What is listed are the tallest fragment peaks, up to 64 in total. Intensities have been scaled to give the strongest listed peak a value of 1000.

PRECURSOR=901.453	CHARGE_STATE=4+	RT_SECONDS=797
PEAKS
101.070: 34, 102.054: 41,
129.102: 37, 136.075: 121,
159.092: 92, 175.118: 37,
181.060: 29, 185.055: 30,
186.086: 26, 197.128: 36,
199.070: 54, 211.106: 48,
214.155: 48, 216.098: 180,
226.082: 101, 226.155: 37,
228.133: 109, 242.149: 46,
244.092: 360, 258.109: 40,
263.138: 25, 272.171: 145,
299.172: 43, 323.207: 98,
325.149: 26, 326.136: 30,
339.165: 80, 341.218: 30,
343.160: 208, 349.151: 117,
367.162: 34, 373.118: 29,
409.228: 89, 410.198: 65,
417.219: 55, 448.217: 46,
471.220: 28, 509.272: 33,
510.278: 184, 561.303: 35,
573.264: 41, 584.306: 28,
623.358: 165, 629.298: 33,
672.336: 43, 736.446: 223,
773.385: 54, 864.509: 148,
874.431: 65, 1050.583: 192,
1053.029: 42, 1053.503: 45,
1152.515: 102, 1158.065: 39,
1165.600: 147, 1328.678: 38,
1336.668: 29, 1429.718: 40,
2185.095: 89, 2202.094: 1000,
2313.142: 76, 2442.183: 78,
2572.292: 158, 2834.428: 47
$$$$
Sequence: NEVQLNAYVLQEPPKGETYTYDWQLITHPR, 0.99
Mods: none; Formula: C164H244N42O50; Calculated monoisotopic mass: 3601.7841 Da; Cleavages seen: 19 of 29; Neutral mass: 3601.783 Da; Order not fixed by the main ion series: N1-E2, N6-A7, Y8-V9, L10-E12, P14-Y19
Interpreted peaks: 2202.094 y18 | 244.092 b2 | 736.446 y6 | 343.160 b3 | 1050.583 y8 | 510.278 y4 | 216.098 a2 | 623.358 y5 | 2572.292 y21 | 864.509 y7 | 1165.600 y9 | 272.171 y2 | 136.075 immonium Y | 349.151 NAY internal | 228.133 VQ internal | 226.082 b2-H2O | 323.207 PPK internal | 159.092 immonium W | 409.228 y3 | 2185.095 y18-NH3 | 2442.183 y20-NH3 | 2313.142 y19-H2O | 214.155 QL-CO internal | 2834.428 y23 | 242.149 QL internal | 448.217 NAYV internal | 299.172 LNA internal | 1053.029 y17^2 | 102.054 immonium E | 258.109 QE internal | 1429.718 y11 | 1328.678 y10 | 226.155 PK internal | 175.118 y1 | 101.070 immonium Q | 509.272 PPKGE internal | 326.136 b3-NH3 | 341.218 VQL internal | 584.306 b5 | 471.220 b4 | 325.149 b3-H2O | 186.086 NA internal | 263.138 YV internal

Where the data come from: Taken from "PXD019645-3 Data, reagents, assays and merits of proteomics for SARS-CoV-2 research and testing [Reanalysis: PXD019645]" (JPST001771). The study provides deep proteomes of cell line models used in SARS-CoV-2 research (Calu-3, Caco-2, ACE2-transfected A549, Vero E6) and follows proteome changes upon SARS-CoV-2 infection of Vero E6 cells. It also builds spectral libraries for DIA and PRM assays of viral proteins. Experimental condition: material: cells. Protease for the digest: trypsin. Mass spectrometer used: Orbitrap Fusion Lumos.